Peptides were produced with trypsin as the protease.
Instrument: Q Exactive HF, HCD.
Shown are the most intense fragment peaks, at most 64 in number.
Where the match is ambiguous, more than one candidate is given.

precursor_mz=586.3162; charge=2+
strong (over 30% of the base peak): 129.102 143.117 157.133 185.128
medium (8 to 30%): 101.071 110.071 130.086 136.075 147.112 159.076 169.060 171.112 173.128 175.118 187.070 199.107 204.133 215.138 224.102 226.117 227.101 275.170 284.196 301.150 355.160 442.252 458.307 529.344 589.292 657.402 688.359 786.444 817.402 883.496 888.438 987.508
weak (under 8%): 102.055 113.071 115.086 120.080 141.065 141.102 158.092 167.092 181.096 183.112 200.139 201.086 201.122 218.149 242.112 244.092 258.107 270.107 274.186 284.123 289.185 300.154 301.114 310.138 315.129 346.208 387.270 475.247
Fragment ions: y1 +K at 147.112, y2 +A at 218.149, y3 +A at 289.185, y4 +E[+57.0215] at 475.247, y5 +N at 589.292, y6 +V at 688.359, y7 +E at 817.402, y8 +A at 888.438, y9 +V at 987.508, b2 +AI at 185.128, b3 +V at 284.196, y1-18 at 129.102, y1-17 at 130.086, y2-18 at 200.139, y2-17 at 201.122, a2 at 157.133, VAE internal at 300.154, E immonium at 102.055
Assignment: AIVAEVNE[+57.0215]AAK
Reliability: more likely than not, 75%
Other candidates: nothing close
Observed mass: 1170.618 Da